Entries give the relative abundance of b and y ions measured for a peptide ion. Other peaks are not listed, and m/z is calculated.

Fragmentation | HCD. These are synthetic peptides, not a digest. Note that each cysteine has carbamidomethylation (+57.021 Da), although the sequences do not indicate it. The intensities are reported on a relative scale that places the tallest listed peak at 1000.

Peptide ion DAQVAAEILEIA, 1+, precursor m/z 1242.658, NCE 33
187.071 ... 70 = b2+
203.139 ... 10 = y2+
315.130 ... 550 = b3+
414.198 ... 550 = b4+
485.235 ... 590 = b5+
556.273 ... 650 = b6+
685.315 ... 1000 = b7+
798.399 ... 490 = b8+
911.483 ... 140 = b9+
1040.526 ... 40 = b10+

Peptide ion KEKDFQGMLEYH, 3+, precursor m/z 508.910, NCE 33
156.077 ... 1000 = y1+
258.145 ... 30 = b2+
281.137 ... 30 = y4++
319.140 ... 360 = y2+
324.671 ... 70 = b5++
386.240 ... 10 = b3+
448.183 ... 110 = y3+
501.267 ... 30 = b4+
561.267 ... 160 = y4+
648.335 ... 20 = b5+
692.307 ... 40 = y5+
749.329 ... 130 = y6+
833.415 ... 20 = b7+

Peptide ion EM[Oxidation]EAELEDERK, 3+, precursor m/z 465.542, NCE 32
147.113 ... 200 = y1+
152.111 ... 100 = y2++
216.632 ... 120 = y3++
274.145 ... 200 = y4++
277.085 ... 140 = b2+
303.214 ... 230 = y2+
338.667 ... 150 = y5++
395.209 ... 570 = y6++
406.128 ... 40 = b3+
432.257 ... 660 = y3+
459.730 ... 350 = y7++
477.165 ... 90 = b4+
495.249 ... 590 = y8++
547.283 ... 1000 = y4+
559.770 ... 730 = y9++
606.208 ... 50 = b5+
676.326 ... 960 = y5+
789.410 ... 480 = y6+
918.453 ... 160 = y7+
989.490 ... 50 = y8+

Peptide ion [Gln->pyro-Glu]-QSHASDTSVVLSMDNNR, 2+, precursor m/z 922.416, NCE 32
175.119 ... 90 = y1+
289.162 ... 50 = y2+
336.130 ... 1000 = b3+
403.205 ... 410 = y3+
407.167 ... 570 = b4+
494.199 ... 240 = b5+
518.232 ... 110 = y4+
609.226 ... 400 = b6+
649.272 ... 120 = y5+
721.317 ... 20 = b14++
736.304 ... 420 = y6+
797.306 ... 100 = b8+
823.384 ... 30 = y15++
849.388 ... 400 = y7+
896.374 ... 100 = b9+
948.457 ... 400 = y8+
995.443 ... 150 = b10+
1047.525 ... 170 = y9+
1108.527 ... 30 = b11+
1134.557 ... 220 = y10+
1235.605 ... 210 = y11+
1350.632 ... 140 = y12+
1437.664 ... 300 = y13+
1508.701 ... 140 = y14+

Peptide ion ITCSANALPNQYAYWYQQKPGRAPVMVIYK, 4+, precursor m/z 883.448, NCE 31
147.113 ... 320 = y1+
215.139 ... 500 = b2+
310.176 ... 900 = y2+
375.170 ... 70 = b3+
423.260 ... 330 = y3+
462.202 ... 100 = b4+
522.329 ... 130 = y4+
533.239 ... 60 = b5+
615.855 ... 170 = y11++
647.282 ... 100 = b6+
653.369 ... 120 = y5+
655.357 ... 90 = y16+++
679.902 ... 80 = y12++
718.319 ... 470 = b7+
733.391 ... 70 = y18+++
743.932 ... 100 = y13++
807.961 ... 190 = y14++
830.431 ... 40 = y20+++
831.403 ... 200 = b8+
849.490 ... 40 = y7+
868.446 ... 80 = y21+++
889.493 ... 590 = y15++
900.797 ... 550 = y22+++
938.491 ... 160 = y23+++
982.532 ... 560 = y16++
1064.064 ... 640 = y17++
1099.583 ... 790 = y18++
1170.557 ... 70 = b11+
1181.114 ... 380 = y19++
1230.703 ... 580 = y11+
1245.144 ... 170 = y20++
1302.165 ... 140 = y21++
1350.691 ... 1000 = y22++
1358.798 ... 80 = y12+
1486.856 ... 60 = y13+
1777.978 ... 40 = y15+

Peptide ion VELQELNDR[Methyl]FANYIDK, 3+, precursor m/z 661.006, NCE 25
147.113 ... 20 = y1+
229.118 ... 370 = b2+
262.140 ... 20 = y2+
342.202 ... 50 = b3+
470.261 ... 20 = b4+
599.304 ... 20 = b5+
635.315 ... 50 = y10++
652.330 ... 20 = y5+
691.857 ... 130 = y11++
756.378 ... 310 = y12++
820.407 ... 420 = y13++
870.436 ... 30 = y7+
876.949 ... 1000 = y14++
941.457 ... 290 = b8+

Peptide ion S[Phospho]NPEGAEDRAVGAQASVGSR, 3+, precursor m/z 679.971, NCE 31
175.119 ... 20 = y1+
282.049 ... 30 = b2+
319.172 ... 50 = y3+
352.688 ... 10 = y7++
418.241 ... 40 = y4+
505.273 ... 100 = y5+
576.310 ... 170 = y6+
579.821 ... 110 = y12++
637.334 ... 110 = y13++
701.855 ... 150 = y14++
704.369 ... 80 = y7+
737.374 ... 150 = y15++
765.885 ... 1000 = y16++
775.406 ... 30 = y8+
830.406 ... 800 = y17++
832.427 ... 180 = y9+
878.932 ... 780 = y18++
931.496 ... 20 = y10+
935.954 ... 20 = y19++
1002.533 ... 20 = y11+

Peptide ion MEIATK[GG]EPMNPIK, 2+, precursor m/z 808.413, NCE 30
147.113 ... 90 = y1+
260.197 ... 30 = y2+
261.090 ... 1000 = b2+
357.250 ... 310 = y3+
374.174 ... 300 = b3+
445.212 ... 110 = b4+
471.293 ... 120 = y4+
535.787 ... 70 = y8++
546.259 ... 30 = b5+
586.311 ... 160 = y9++
621.829 ... 120 = y10++
678.371 ... 110 = y11++
699.386 ... 700 = y6+
788.397 ... 50 = b6+
828.428 ... 410 = y7+
917.440 ... 70 = b7+
1070.566 ... 300 = y8+
1145.533 ... 20 = b9+
1171.614 ... 460 = y9+
1242.651 ... 490 = y10+
1259.576 ... 40 = b10+
1355.735 ... 90 = y11+
1484.778 ... 30 = y12+

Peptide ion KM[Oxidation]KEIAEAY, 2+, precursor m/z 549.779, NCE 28
182.081 ... 1000 = y1+
253.118 ... 810 = y2+
276.138 ... 70 = b2+
323.683 ... 20 = b5++
359.202 ... 90 = b6++
382.161 ... 70 = y3+
404.233 ... 40 = b3+
423.723 ... 280 = b7++
453.198 ... 50 = y4+
459.242 ... 820 = b8++
533.275 ... 60 = b4+
646.359 ... 170 = b5+
717.396 ... 280 = b6+
823.420 ... 60 = y7+
846.439 ... 370 = b7+
917.476 ... 250 = b8+
970.455 ... 100 = y8+

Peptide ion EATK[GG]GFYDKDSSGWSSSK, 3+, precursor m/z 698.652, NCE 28
147.113 ... 60 = y1+
201.087 ... 80 = b2+
234.145 ... 50 = y2+
321.177 ... 90 = y3+
408.209 ... 90 = y4+
534.751 ... 140 = y10++
592.265 ... 170 = y11++
594.288 ... 70 = y5+
651.310 ... 160 = y6+
673.797 ... 230 = y12++
738.342 ... 180 = y7+
747.331 ... 100 = y13++
775.842 ... 1000 = y14++
825.374 ... 210 = y8+
896.910 ... 230 = y15++
940.401 ... 300 = y9+
947.434 ... 320 = y16++
982.953 ... 70 = y17++
1068.496 ... 70 = y10+
1183.523 ... 50 = y11+

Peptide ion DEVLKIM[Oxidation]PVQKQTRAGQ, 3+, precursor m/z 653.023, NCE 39
147.076 ... 60 = y1+
245.077 ... 1000 = b2+
344.145 ... 220 = b3+
394.722 ... 20 = y7++
431.236 ... 50 = y4+
457.229 ... 50 = b4+
458.752 ... 20 = y8++
508.286 ... 20 = y9++
532.284 ... 150 = y5+
556.812 ... 150 = y10++
585.324 ... 30 = b5+
630.330 ... 40 = y11++
660.342 ... 280 = y6+
686.872 ... 20 = y12++
698.408 ... 70 = b6+
750.919 ... 30 = y13++
788.437 ... 220 = y7+
807.461 ... 20 = y14++
845.444 ... 40 = b7+
916.496 ... 260 = y8+
1015.564 ... 50 = y9+
1112.617 ... 340 = y10+
1259.652 ... 10 = y11+

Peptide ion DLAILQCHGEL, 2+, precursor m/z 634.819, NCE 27
132.102 ... 50 = y1+
229.118 ... 550 = b2+
300.155 ... 1000 = b3+
413.239 ... 320 = b4+
428.703 ... 60 = y7++
455.225 ... 110 = y4+
485.245 ... 60 = y8++
520.763 ... 80 = y9++
526.324 ... 60 = b5+
569.271 ... 20 = b10++
615.255 ... 170 = y5+
654.382 ... 20 = b6+
743.314 ... 260 = y6+
856.398 ... 790 = y7+
951.472 ... 20 = b8+
969.482 ... 320 = y8+
1040.519 ... 280 = y9+
1137.536 ... 30 = b10+